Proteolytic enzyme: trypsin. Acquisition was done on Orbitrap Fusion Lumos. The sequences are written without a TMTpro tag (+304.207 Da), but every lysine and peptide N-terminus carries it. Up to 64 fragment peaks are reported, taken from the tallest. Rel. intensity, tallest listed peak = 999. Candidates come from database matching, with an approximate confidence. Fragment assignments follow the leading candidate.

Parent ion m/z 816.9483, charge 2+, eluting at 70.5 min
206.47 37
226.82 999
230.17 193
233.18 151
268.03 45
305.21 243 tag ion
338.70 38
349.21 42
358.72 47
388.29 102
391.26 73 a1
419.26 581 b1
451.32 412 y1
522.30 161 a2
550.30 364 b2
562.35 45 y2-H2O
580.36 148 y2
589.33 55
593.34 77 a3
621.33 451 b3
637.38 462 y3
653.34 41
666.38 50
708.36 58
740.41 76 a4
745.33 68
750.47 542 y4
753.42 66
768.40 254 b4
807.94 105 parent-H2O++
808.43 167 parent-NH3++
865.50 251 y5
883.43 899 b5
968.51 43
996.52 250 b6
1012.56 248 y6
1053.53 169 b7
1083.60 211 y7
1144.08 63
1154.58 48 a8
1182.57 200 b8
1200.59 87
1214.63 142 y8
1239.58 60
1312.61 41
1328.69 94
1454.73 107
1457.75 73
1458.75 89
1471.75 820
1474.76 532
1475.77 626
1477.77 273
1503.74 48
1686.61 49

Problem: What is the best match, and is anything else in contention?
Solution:
1. NMAFDLGEK 99%

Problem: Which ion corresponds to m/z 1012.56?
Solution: The identity of the m/z 1012.56 peak is y6: the last 6 residues (FDLGEK), charge 1+.